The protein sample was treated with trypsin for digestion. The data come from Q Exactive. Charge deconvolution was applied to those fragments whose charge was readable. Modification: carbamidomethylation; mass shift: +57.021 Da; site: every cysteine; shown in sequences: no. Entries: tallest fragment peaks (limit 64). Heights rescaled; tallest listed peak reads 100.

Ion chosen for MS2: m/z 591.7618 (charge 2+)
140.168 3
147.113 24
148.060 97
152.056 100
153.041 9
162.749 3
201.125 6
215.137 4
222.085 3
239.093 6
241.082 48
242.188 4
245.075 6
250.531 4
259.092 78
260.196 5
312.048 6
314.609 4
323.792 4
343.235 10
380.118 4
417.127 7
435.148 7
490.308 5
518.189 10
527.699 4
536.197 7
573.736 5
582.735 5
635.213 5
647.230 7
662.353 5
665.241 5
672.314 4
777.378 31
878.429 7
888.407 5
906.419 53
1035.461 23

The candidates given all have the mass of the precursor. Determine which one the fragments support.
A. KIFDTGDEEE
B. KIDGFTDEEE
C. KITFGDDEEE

Option C: KITFGDDEEE. In terms of matched b and y ions, the counts are 6 for A, 6 for B and 8 for C.

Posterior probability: 99%
Annotation: 148.060 is y1, 259.092 is y2-H2O, 906.419 is b8, 777.378 is b7, 1035.461 is b9, 343.235 is b3, 435.148 is internal-FGDD, 878.429 is a8, 417.127 is internal-GDDE, 245.075 is internal-DE, 662.353 is b6, 888.407 is b8-H2O, 490.308 is b4, 242.188 is b2, 215.137 is internal-IT